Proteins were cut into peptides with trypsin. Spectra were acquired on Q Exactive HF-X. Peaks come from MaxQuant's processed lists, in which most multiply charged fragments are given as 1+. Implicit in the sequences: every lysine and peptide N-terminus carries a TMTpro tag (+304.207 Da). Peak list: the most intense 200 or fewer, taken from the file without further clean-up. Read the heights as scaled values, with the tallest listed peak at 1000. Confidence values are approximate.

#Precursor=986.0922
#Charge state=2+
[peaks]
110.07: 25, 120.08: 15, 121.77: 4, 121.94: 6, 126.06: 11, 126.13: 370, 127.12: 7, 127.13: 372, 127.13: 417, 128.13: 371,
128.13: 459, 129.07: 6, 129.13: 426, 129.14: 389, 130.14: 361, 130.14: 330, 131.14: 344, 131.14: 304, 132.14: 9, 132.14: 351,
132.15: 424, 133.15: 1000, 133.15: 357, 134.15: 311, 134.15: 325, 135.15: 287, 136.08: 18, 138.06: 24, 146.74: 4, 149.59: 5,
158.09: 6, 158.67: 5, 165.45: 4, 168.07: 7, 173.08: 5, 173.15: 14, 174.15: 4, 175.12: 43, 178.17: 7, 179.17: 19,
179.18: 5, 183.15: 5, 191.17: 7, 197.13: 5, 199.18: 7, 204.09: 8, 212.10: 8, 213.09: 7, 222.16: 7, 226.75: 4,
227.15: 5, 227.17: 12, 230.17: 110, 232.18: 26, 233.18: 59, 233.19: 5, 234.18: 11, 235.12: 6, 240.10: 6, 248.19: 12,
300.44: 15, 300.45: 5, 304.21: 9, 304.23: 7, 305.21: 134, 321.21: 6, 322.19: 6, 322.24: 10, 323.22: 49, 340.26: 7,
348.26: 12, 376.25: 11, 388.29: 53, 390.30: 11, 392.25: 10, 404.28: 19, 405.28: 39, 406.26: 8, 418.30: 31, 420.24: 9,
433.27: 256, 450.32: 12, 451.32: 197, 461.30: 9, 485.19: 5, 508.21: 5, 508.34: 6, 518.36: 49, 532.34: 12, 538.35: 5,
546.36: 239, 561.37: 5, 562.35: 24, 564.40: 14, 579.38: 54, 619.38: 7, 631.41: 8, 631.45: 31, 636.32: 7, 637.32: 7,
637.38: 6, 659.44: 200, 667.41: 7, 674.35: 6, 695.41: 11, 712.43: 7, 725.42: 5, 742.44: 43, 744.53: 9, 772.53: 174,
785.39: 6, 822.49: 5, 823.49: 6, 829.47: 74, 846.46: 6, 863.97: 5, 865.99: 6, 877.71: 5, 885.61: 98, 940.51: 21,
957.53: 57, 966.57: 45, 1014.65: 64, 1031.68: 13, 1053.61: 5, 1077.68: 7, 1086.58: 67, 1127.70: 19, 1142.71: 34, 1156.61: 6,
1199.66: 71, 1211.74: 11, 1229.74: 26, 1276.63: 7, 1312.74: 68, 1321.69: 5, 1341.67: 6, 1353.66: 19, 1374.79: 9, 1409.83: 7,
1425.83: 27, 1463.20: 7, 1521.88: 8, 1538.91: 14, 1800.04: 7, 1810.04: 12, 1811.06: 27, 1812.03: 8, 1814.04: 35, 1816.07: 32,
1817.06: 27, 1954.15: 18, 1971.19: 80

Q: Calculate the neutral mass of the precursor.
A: It comes to 1970.170 Da, via (m/z − 1.00728) × 2.

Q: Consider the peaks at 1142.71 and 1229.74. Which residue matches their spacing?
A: With a residue mass of 87.03, serine (S) matches the gap of 87.03.

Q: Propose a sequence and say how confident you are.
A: QIILLEQSYQK, 0.99

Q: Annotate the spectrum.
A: [(126.13, "reporter"), (127.12, "reporter"), (127.13, "reporter"), (127.13, "reporter"), (128.13, "reporter"), (128.13, "reporter"), (129.13, "reporter"), (129.14, "reporter"), (130.14, "reporter"), (130.14, "reporter"), (131.14, "reporter"), (131.14, "reporter"), (132.14, "reporter"), (132.14, "reporter"), (132.15, "reporter"), (133.15, "reporter"), (133.15, "reporter"), (134.15, "reporter"), (134.15, "reporter"), (135.15, "reporter"), (136.08, "Imm-Y"), (199.18, "int II-CO"), (227.17, "int II"), (305.21, "whole tag"), (340.26, "int IIL"), (405.28, "a1"), (433.27, "b1"), (451.32, "y1"), (508.21, "int EQSY"), (518.36, "a2"), (546.36, "b2"), (561.37, "y2-H2O"), (562.35, "y2-NH3"), (579.38, "y2"), (631.45, "a3"), (659.44, "b3"), (725.42, "y3-NH3"), (742.44, "y3"), (744.53, "a4"), (772.53, "b4"), (829.47, "y4"), (885.61, "b5"), (940.51, "y5-NH3"), (957.53, "y5"), (1014.65, "b6"), (1086.58, "y6"), (1142.71, "b7"), (1199.66, "y7"), (1211.74, "b8-H2O"), (1229.74, "b8"), (1312.74, "y8"), (1374.79, "b9-H2O"), (1425.83, "y9"), (1521.88, "y10-NH3"), (1538.91, "y10"), (1971.19, "parent")]

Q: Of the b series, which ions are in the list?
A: b1, b2, b3, b4, b5, b6, b7 and b8.

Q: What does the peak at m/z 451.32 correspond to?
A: The peak at m/z 451.32 comes from y1, that is, the last residue (K), charge 1+.